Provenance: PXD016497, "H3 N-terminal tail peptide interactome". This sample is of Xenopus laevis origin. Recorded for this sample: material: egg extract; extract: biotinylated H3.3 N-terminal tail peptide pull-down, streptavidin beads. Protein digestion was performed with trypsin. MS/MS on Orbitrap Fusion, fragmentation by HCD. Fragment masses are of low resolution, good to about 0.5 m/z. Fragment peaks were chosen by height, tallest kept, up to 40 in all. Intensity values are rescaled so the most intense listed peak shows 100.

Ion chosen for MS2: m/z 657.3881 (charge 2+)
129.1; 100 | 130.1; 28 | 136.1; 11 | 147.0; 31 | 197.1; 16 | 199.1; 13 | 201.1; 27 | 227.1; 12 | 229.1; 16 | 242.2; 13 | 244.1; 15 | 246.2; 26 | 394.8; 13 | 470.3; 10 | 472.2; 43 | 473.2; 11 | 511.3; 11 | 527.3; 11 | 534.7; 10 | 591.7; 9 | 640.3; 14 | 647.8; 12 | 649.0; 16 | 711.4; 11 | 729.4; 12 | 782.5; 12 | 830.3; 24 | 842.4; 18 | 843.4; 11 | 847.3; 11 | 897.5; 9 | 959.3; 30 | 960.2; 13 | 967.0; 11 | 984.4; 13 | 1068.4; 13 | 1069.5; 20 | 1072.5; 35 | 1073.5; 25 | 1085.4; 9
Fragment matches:
129.1: y1-H2O
147.0: y1
229.1: y2-NH3
242.2: b2
246.2: y2
470.3: b9++
472.2: y4
473.2: y4 isotope
534.7: b10++
640.3: b6-H2O
711.4: b7-H2O
729.4: b7
830.3: y8
842.4: b8
843.4: b8 isotope
959.3: y9
960.2: y9 isotope
1068.4: b10
1072.5: y10
1073.5: y10 isotope
Best candidate: KLIESSALPEVK
Confidence in the match: very high
Modified residues: none | Calculated monoisotopic mass: 1312.7602 Da | Intensity explained: 62% | Bonds covered: 8 of 11 | Source protein: Glutathione S-transferase kappa (gstk1.L, A0A1L8FIX2) | Position in protein: 153-164 | Organism: Xenopus laevis | Observed mass: 1312.762 Da | Residues whose order the peaks leave open: K1-L2, S5-A7